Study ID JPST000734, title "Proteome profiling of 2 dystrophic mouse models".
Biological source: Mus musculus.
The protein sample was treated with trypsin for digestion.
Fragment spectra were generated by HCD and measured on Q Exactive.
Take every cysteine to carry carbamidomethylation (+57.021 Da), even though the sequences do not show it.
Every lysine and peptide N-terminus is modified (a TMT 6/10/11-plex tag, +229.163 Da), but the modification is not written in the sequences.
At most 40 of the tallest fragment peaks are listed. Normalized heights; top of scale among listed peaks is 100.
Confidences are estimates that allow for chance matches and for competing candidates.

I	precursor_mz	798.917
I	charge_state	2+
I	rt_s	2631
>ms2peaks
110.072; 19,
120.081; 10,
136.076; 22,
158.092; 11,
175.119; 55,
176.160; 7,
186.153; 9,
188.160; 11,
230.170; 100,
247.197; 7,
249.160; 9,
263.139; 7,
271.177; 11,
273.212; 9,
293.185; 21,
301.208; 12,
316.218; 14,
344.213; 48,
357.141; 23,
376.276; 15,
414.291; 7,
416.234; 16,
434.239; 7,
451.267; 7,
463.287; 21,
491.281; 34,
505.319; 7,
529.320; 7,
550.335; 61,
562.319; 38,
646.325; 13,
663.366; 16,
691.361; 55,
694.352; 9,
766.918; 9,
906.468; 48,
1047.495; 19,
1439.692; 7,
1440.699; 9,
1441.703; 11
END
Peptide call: NFAEPGSDVYLR (confidence 0.99)
Chemical formula: C69[13C]4H110N17[15N]O22
Calculated mass: 1595.8147 Da
Matched intensity: 74%
Backbone bonds with an ion: 7 of 11
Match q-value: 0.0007
Protein match: Glycogen debranching enzyme (Agl, F8VPN4)
Species: Mus musculus
Measured neutral mass: 1595.819 Da
Labelled peaks:
cleaved tag: 230.170
y4: 550.335
y1: 175.119
b4: 691.361
y8: 906.468
b1: 344.213
b3: 562.319
b2: 491.281
int PGSD: 357.141
immonium Y: 136.076
a2: 463.287
b8: 1047.495
a4: 663.366
a1: 316.218
y1-NH3: 158.092
y2-NH3: 271.177
immonium F: 120.081
y3: 451.267
y3-NH3: 434.239
int VY: 263.139